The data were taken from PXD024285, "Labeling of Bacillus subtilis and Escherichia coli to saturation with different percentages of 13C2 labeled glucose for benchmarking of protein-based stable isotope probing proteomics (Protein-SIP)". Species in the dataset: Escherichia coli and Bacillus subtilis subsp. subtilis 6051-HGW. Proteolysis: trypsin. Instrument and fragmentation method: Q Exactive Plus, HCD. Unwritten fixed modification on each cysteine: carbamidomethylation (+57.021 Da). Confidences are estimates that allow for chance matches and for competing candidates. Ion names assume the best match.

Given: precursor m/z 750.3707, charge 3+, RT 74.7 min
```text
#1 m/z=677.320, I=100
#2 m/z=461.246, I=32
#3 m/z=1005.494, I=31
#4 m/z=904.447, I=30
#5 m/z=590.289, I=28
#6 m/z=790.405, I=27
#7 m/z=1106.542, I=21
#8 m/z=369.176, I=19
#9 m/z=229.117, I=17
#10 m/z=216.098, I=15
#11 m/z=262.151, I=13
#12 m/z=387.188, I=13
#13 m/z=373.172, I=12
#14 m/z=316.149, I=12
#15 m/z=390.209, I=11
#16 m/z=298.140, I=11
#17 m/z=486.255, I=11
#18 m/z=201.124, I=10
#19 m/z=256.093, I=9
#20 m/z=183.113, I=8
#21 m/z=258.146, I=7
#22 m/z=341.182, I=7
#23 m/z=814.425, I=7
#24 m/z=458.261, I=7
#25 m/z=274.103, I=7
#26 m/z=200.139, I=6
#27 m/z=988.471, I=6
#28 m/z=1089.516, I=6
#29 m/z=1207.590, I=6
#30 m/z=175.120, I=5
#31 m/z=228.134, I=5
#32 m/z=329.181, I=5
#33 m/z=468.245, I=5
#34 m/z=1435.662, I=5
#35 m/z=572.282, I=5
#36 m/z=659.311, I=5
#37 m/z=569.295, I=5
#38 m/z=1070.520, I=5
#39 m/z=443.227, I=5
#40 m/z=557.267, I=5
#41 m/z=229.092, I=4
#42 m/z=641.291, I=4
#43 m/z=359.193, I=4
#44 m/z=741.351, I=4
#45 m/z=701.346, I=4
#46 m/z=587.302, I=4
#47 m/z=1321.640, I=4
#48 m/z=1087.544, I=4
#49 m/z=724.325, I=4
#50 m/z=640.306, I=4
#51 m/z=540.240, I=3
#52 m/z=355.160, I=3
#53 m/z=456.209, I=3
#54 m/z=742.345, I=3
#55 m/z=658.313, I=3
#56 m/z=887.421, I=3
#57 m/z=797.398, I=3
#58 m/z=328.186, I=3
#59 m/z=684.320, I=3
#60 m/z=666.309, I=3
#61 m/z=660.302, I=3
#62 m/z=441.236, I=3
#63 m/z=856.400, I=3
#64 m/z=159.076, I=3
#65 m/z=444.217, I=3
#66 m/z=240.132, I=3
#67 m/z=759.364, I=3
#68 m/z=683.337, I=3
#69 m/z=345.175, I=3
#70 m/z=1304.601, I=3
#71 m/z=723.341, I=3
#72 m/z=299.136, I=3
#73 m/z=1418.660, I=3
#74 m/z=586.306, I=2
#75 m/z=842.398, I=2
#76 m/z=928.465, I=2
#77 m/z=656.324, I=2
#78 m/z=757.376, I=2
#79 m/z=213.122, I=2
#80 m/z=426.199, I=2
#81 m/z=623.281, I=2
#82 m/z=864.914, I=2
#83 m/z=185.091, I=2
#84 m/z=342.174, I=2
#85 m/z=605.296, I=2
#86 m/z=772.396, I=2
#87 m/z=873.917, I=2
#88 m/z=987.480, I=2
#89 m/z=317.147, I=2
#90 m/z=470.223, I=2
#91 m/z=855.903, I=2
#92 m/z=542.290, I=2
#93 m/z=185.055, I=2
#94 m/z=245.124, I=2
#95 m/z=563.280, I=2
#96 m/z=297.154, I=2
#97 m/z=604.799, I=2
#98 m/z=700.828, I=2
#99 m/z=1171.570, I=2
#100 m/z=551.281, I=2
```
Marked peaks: 175.120 [y1] | 262.151 [y2] | 390.209 [y3] | 461.246 [y4] | 590.289 [y5] | 677.320 [y6] | 790.405 [y7] | 904.447 [y8] | 1005.494 [y9] | 1106.542 [y10] | 1207.590 [y11] | 1321.640 [y12] | 229.117 [b2] | 316.149 [b3] | 387.188 [b4] | 486.255 [b5] | 587.302 [b6] | 701.346 [b7] | 814.425 [b8] | 928.465 [b9] | 245.124 [y2-17] | 444.217 [y4-17] | 572.282 [y5-18] | 659.311 [y6-18] | 772.396 [y7-18] | 887.421 [y8-17] | 987.480 [y9-18] | 988.471 [y9-17] | 1089.516 [y10-17] | 1304.601 [y12-17] | 1418.660 [y13-17] | 873.917 [y16-17^2] | 298.140 [b3-18] | 369.176 [b4-18] | 468.245 [b5-18] | 569.295 [b6-18] | 683.337 [b7-18] | 684.320 [b7-17] | 797.398 [b8-17] | 201.124 [a2] | 359.193 [a4] | 458.261 [a5] | 159.076 [int SA] | 200.139 [int NL-28] | 216.098 [int TN] | 228.134 [int NL] | 229.092 [int NN] | 240.132 [int SAV-18] | 256.093 [int DSA-18] | 258.146 [int SAV] | 274.103 [int DSA] | 299.136 [int NTT-18] | 317.147 [int NTT] | 329.181 [int TNL] | 342.174 [int NLN] | 373.172 [int DSAV] | 443.227 [int TNLN]
Putative peptide: LDSAVTNLNNTTTNLSEAQSR (99%)
PTMs: none; Molecular formula: C90H153N29O38; Calculated mass: 2248.0931 Da; Mass error: -1.3 ppm; Intensity explained: 82%; Bond coverage: 19 of 20; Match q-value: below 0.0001; Source protein: Flagellin (fliC, P04949); Location: 435-455; Taxon: Escherichia coli; Observed mass: 2248.090 Da; Residues the ladder does not order: L1-D2